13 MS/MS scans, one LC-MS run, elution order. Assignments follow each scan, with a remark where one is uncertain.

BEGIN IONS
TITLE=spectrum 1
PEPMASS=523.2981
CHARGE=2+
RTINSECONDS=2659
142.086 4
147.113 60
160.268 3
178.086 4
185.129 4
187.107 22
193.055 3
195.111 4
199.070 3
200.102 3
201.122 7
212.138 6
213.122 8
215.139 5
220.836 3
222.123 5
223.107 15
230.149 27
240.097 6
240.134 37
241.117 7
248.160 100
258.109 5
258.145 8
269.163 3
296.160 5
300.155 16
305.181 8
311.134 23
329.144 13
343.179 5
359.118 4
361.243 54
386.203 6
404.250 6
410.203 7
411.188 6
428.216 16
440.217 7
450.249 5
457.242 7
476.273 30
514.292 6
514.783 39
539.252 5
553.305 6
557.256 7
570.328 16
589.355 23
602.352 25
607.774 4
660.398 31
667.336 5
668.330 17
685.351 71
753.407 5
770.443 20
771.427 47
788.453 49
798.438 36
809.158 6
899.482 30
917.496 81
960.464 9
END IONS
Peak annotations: y1 +K (147.113), y2 +T (248.160), y3 +I (361.243), y4 +D (476.273), y5 +L (589.355), y6 +A (660.398), y7 +Q (788.453), y8 +E (917.496), b2 +KE (258.145), b3 +Q (386.203), b4 +A (457.242), b5 +L (570.328), b6 +D (685.351), b6^2 (343.179), b7 +I (798.438), b8 +T (899.482), b8^2 (450.249), y7-H2O (770.443), y7-NH3 (771.427), b2-H2O (240.134), b2-NH3 (241.117), b4-NH3 (440.217), b5-NH3 (553.305), b6-H2O (667.336), b6-NH3 (668.330), a2 (230.149), precursor-H2O^2 (514.292), precursor-NH3^2 (514.783), int. AL (185.129), int. QA (200.102), int. IT (215.139), int. EQ-H2O (240.097), int. EQ (258.109), int. ALD (300.155), int. EQA-H2O (311.134), int. EQA (329.144), int. QALD (428.216)
Putative peptide: KEQALDITK, uncertain, 50%; else KEQALDLTK, uncertain, 50%
Leucine and isoleucine cannot be told apart here.

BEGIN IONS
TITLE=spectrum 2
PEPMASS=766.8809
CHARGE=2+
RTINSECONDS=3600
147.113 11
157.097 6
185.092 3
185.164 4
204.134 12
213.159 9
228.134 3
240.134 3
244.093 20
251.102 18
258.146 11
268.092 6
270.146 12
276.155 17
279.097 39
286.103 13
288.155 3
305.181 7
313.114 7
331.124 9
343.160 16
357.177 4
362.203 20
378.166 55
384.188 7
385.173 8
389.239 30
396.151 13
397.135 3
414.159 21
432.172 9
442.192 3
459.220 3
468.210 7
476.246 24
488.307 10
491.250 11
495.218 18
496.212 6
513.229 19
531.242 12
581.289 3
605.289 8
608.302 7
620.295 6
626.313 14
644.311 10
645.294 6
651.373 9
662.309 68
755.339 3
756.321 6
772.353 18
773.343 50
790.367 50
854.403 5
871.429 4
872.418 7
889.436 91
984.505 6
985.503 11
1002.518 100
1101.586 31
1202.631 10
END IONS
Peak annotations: y1 +K (147.113), y2 +G (204.134), y3 +T (305.181), y4 +G (362.203), y5 +N (476.246), y6 +E (605.289), y7 +G (662.309), y8 +Q (790.367), y9 +V (889.436), y10 +L (1002.518), y11 +V (1101.586), y12 +T (1202.631), b3 +GAD (244.093), b4 +S (331.124), b5 +T (432.172), b6 +V (531.242), y3-NH3 (288.155), y5-NH3 (459.220), y8-H2O (772.353), y8-NH3 (773.343), y9-H2O (871.429), y10-H2O (984.505), b4-H2O (313.114), b5-H2O (414.159), b6-H2O (513.229), b7-H2O (626.313), int. VL-CO (185.164), int. VL (213.159), int. VQ (228.134)
Putative peptide: GADSTVLVQGENGTGK, secure, 99%
Precursor mass error: -0.4 ppm

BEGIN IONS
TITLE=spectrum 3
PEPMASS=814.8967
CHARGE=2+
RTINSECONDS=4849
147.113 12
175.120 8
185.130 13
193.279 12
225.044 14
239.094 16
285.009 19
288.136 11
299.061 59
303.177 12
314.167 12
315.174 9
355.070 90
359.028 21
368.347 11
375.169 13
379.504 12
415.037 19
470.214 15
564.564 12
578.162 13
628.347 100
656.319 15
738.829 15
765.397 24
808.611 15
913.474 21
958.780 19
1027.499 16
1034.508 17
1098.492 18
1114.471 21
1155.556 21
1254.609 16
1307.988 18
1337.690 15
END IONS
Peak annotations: y1 +R (175.120), y2 +Q (303.177), y5 +PEV (628.347), y6 +H (765.397), y8 +DF (1027.499), y9 +Q (1155.556), y10 +V (1254.609), y11^2 +G (656.319), b4 (375.169), b10 (1098.492), int. MGV (288.136)
Putative peptide: VSMGVQDFHPEVQR, secure, 99%
Precursor mass error: +0.7 ppm

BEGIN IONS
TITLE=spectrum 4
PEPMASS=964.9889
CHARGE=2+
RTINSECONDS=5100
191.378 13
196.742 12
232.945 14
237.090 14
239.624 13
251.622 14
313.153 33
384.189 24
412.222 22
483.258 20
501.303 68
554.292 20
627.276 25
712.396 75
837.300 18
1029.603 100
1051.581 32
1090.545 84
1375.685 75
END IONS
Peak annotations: y5 (501.303), y7 +PN (712.396), y11 (1090.545), y14 +GDL (1375.685), b5 (412.222), b6 +A (483.258), b7 +A (554.292), int. PSGA (313.153), int. PSGAA (384.189)
Putative peptide: VPSGAAAGDLGGTYPNPSVAK, probable, 90%
Precursor mass error: -0.4 ppm

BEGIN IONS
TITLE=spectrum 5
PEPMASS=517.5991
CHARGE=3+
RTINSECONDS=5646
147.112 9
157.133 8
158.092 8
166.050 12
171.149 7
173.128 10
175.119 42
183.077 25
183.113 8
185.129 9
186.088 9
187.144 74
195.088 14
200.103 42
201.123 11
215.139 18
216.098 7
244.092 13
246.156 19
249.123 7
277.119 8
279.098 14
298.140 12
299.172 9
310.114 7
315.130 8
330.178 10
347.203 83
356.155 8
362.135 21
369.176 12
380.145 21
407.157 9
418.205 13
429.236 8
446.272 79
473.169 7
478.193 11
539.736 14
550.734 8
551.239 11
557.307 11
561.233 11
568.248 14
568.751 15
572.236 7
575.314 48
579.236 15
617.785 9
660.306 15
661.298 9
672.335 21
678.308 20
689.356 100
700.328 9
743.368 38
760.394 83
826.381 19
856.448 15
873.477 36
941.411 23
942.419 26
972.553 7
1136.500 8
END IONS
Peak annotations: y1 +R (175.119), y2 +A (246.156), y3 +T (347.203), y4 +V (446.272), y5 +E (575.314), y6 +N (689.356), y7 +A (760.394), y8 +L (873.477), y9 +V (972.553), b2 +AQ (200.103), b4 +YD (478.193), b5 +T (579.236), b6 +V (678.308), y1-NH3 (158.092), y3-NH3 (330.178), y5-H2O (557.307), y6-NH3 (672.335), y7-NH3 (743.368), y8-NH3 (856.448), b2-NH3 (183.077), b5-H2O (561.233), int. LA-CO (157.133), int. TV-CO (173.128), int. TV-H2O (183.113), int. LA (185.129), int. AN (186.088), int. TV (201.123), int. NE-CO (216.098), int. NE (244.092), int. YD (279.098), int. LAN (299.172), int. ANE (315.130), int. YDT-H2O (362.135), int. YDT (380.145), int. QYD (407.157), int. DTVL (429.236)
Putative peptide: AQYDTVLANEVTAR, secure, 99%
Precursor mass error: +1.2 ppm

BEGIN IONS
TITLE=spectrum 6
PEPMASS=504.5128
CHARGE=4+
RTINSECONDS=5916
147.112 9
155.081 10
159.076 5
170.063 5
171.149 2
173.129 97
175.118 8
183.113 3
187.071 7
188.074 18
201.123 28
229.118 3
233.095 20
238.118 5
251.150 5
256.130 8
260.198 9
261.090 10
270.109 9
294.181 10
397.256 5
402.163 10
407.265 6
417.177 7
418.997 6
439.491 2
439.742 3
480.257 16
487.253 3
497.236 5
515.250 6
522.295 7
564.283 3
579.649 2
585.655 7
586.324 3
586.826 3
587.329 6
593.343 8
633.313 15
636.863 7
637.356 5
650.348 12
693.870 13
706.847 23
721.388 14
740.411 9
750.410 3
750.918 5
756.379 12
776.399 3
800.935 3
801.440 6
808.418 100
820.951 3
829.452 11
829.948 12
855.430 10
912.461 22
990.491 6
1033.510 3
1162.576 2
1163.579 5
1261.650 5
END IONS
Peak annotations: y1 +K (147.112), y2 +L (260.198), y3 +H (397.256), y9^2 (586.826), y11^2 +DV (693.870), y12^2 +I (750.410), y13^2 +T (800.935), y14^2 +G (829.452), y15^3 +P (585.655), y15^4 (439.491), b2 +ME (261.090), y14-NH3^2 (820.951), a2 (233.095), y15^4+i (439.742), y14^2+i (829.948)
Putative peptide: MEPGTIDVIRYDEVHLK, probable, 90%
Precursor mass error: +1.4 ppm

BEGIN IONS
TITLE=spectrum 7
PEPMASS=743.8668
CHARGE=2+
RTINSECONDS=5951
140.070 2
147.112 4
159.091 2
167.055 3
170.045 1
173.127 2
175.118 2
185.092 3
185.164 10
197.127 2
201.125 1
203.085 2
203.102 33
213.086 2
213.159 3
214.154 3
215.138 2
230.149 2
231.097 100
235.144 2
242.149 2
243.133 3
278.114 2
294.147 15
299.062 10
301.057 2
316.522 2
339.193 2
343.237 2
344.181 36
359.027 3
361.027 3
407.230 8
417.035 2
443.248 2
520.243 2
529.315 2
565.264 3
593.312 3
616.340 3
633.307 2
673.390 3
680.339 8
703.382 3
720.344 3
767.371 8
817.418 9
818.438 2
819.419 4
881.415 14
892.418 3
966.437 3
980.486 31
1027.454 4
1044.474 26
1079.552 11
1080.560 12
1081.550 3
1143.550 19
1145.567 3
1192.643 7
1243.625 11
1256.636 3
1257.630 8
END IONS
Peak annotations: y1 +K (147.112), y2 +M(+15.99) (294.147), y3 +I (407.230), y4 +W (593.312), y5 +S (680.339), y6 +S (767.371), y7 +N (881.415), y8 +Y (1044.474), y9 +V (1143.550), y10 +I (1256.636), b2 +TE (231.097), b3 +I (344.181), b4 +V (443.248), y2-CH4SO (230.149), y4-CH4SO (529.315), y5-CH4SO (616.340), y7-CH4SO (817.418), y8-CH4SO (980.486), y8-NH3 (1027.454), y9-CH4SO (1079.552), b2-H2O (213.086), a2 (203.102), int. IV-CO (185.164), int. IV (213.159), int. EI-CO (215.138), int. EI (243.133), int. YN (278.114), immonium W (159.091), y9-CH4SO+i (1080.560)
Putative peptide: TEIVYNSSWIM(+15.99)K, secure, 99%
Precursor mass error: +1.1 ppm

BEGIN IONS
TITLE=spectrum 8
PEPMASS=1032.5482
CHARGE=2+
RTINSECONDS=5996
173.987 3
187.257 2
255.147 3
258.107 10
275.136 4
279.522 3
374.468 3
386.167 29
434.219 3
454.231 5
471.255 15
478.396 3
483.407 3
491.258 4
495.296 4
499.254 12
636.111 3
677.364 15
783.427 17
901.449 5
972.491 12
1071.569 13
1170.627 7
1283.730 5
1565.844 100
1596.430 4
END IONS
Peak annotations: y5 (677.364), y7 +SH (901.449), y8 +A (972.491), y9 +V (1071.569), y10 +V (1170.627), y15 (1565.844), y15^2 (783.427), b3 +AGE (258.107), b4 +Q (386.167), b5 +I (499.254), a5 (471.255), int. PGGALV (495.296)
Putative peptide: AGEQIPGGALVVASHPEYIR, probable, 90%
Precursor mass error: +0.9 ppm

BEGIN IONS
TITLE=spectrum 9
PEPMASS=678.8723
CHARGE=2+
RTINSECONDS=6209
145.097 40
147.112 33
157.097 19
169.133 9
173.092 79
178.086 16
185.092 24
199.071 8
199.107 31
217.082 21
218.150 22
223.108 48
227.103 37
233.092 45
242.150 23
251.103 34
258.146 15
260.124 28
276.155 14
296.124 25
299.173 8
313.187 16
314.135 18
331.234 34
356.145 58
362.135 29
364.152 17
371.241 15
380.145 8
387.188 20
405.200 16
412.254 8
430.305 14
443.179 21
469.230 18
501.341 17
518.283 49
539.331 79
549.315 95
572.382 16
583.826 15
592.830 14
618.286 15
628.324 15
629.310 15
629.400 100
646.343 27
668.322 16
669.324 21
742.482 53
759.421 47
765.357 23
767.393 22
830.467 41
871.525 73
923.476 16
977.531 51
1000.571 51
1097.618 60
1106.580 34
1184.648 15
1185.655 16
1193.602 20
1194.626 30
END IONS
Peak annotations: y1 +K (147.112), y2 +A (218.150), y3 +L (331.234), y4 +V (430.305), y5 +A (501.341), y6 +A (572.382), y7 +G (629.400), y8 +I (742.482), y9 +E (871.525), y10 +E (1000.571), y11 +P (1097.618), y11^2 (549.315), y12 +S (1184.648), y12^2 (592.830), b2 +TA (173.092), b3 +S (260.124), y12-H2O^2 (583.826), a2 (145.097), int. IGA (242.150), int. SPE-H2O (296.124), int. GAAV (299.173), int. IGAA (313.187), int. SPE (314.135), int. PEE (356.145), int. SPEE (443.179), int. PEEI (469.230), y12+i (1185.655)
Putative peptide: TASPEEIGAAVLAK, secure, 99%
Precursor mass error: +0.3 ppm

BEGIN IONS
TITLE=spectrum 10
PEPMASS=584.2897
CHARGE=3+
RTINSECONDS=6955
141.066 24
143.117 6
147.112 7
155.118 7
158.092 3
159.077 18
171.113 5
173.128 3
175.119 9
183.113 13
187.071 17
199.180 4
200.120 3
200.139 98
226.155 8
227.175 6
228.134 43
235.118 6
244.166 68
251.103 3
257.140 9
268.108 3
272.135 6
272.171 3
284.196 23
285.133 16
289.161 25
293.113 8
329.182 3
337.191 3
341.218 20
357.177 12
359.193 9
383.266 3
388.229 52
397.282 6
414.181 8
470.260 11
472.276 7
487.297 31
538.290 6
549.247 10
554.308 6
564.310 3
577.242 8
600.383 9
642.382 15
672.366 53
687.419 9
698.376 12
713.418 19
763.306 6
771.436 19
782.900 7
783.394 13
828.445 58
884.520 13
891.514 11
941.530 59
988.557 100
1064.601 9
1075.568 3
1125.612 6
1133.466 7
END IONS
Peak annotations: y1 +R (175.119), y3 +GG (289.161), y4 +V (388.229), y5 +V (487.297), y6 +L (600.383), y7 +S (687.419), y9 +GF (891.514), y10 +P (988.557), y11 +H (1125.612), y14^2 +YEF (782.900), b2 +AD (187.071), b6 (763.306), y1-NH3 (158.092), y3-NH3 (272.135), y11-H2O^2 (554.308), b10-H2O (1133.466), a2 (159.077), int. YEFH (577.242)
Putative peptide: ADYEFHPGFSLVVGGR, secure, 99%
Precursor mass error: -0.1 ppm
Probably co-isolated: NLIDAGILDPK [z=2] - y1 (147.112), b2 (228.134), y2 (244.166), b3 (341.218), y3 (359.193), y4 (472.276), y6 (642.382), y7 (713.418), y8 (828.445), y9 (941.530)

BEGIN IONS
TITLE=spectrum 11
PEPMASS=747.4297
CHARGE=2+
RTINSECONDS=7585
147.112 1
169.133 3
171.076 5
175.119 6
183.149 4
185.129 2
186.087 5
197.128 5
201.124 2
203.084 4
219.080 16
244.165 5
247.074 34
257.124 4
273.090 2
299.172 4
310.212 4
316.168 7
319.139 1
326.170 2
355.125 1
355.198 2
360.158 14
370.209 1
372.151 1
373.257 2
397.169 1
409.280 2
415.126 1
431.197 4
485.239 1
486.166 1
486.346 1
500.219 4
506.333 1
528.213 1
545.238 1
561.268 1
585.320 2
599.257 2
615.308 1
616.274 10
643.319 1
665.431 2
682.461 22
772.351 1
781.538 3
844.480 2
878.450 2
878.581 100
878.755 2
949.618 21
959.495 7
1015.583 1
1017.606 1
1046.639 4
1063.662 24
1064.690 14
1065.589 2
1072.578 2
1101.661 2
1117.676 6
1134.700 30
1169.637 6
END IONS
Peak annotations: y1 +R (175.119), y3 +VV (373.257), y6 +PVI (682.461), y8 +PV (878.581), y9 +A (949.618), y10 +N (1063.662), y11 +A (1134.700), b2 +DM (247.074), b3 +I (360.158), b4 +A (431.197), b5 +N (545.238), b6 +A (616.274), y6-NH3 (665.431), y10-NH3 (1046.639), y11-NH3 (1117.676), b5-NH3 (528.213), a2 (219.080), int. PV-CO (169.133), int. IA (185.129), int. AN (186.087), int. PV (197.128), int. ANA (257.124), int. IAN (299.172), int. PVI (310.212), int. MIA (316.168), int. IANA (370.209), int. VPVI (409.280), int. PVPVI (506.333)
Putative peptide: DMIANAPVPVIVVR, secure, 99%
Precursor mass error: +0.9 ppm
Probably co-isolated: FGNLEVEGEVPLDGTVTLEPK [z=3] - y1 (147.112), y2 (244.165), b3 (319.139), b5 (561.268), y8 (844.480), y11 (1169.637)

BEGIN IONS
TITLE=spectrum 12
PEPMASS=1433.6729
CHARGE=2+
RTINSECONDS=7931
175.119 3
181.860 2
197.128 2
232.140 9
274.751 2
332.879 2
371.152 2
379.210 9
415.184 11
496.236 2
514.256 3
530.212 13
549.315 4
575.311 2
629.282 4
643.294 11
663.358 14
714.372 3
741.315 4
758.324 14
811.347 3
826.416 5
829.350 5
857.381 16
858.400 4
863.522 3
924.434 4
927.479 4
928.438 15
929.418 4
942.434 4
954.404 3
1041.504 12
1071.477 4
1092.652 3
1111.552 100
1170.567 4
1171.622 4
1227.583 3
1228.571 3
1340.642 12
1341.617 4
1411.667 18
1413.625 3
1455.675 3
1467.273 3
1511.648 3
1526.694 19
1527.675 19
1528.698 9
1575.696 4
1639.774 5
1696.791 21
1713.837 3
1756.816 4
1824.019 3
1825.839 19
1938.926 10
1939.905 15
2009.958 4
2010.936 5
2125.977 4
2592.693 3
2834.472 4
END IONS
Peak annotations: y1 +R (175.119), y2 +G (232.140), y3 +F (379.210), y5 +GL (549.315), y6 +N (663.358), y7 +Y (826.416), y8 +T (927.479), y10 +PS (1111.552), y13 +AND (1411.667), y15 +ID (1639.774), y16 +G (1696.791), y17 +E (1825.839), y18 +I (1938.926), y19 +A (2009.958), b2 +VP (197.128), b5 +STE (514.256), b6 +D (629.282), b8 +LD (857.381), b9 +A (928.438), b10 +I (1041.504), b11 +E (1170.567), b12 +G (1227.583), b13 +I (1340.642), b14 +D (1455.675), b15 +A (1526.694), b19 (1939.905), b5-H2O (496.236), int. PSTE (415.184), int. PSTED (530.212), int. PSTEDL (643.294)
Putative peptide: VPSTEDLDAIEGIDANDPSTYNGLFGR, secure, 99%
Precursor mass error: +0.3 ppm

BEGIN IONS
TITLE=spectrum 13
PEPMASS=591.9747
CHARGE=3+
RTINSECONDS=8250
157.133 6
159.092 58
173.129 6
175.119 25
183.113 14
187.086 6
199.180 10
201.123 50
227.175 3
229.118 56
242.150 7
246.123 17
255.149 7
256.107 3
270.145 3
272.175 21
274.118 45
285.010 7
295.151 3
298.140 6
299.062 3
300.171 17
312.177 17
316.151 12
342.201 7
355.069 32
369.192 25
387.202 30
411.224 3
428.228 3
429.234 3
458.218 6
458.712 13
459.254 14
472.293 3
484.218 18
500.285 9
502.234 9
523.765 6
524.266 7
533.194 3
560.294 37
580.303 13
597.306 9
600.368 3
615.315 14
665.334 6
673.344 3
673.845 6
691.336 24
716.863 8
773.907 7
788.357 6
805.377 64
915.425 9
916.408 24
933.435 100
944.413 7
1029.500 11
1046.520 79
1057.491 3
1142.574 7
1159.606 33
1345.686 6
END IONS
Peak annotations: y1 +R (175.119), y2 +H (312.177), y4 +TF (560.294), y5 +M (691.336), y6 +N (805.377), y7 +Q (933.435), y8 +I (1046.520), y8^2 (523.765), y9 +L (1159.606), y9^2 (580.303), y10 +W (1345.686), y10^2 (673.344), y11^2 +S (716.863), b2 +ID (229.118), b3 +L (342.201), b4 +S (429.234), b5 +W (615.315), y2-NH3 (295.151), y6-NH3 (788.357), y7-H2O (915.425), y7-NH3 (916.408), y7-H2O^2 (458.218), y7-NH3^2 (458.712), y8-NH3 (1029.500), y9-NH3 (1142.574), b4-H2O (411.224), b5-H2O (597.306), a2 (201.123), int. LI-CO (199.180), int. LI (227.175), int. IQ (242.150), int. SW-CO (246.123), int. SW-H2O (256.107), int. WL-CO (272.175), int. SW (274.118), int. DLS-H2O (298.140), int. WL (300.171), int. DLS (316.151), int. LSW-H2O (369.192), int. LSW (387.202), int. LSWL (500.285), immonium W (159.092), y8^2+i (524.266)
Putative peptide: IDLSWLIQNMTFHR, secure, 99%
Precursor mass error: -0.5 ppm

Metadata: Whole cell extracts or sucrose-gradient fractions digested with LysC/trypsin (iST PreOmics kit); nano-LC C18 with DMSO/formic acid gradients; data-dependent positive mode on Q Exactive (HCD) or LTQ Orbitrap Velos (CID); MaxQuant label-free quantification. Sample details: organism: Bdellovibrio bacteriovorus; material: cells; extract: whole cell extract; method: Q Exactive, HCD, 120 min gradient. Proteolysis was carried out with trypsin. Peptides were fragmented with HCD.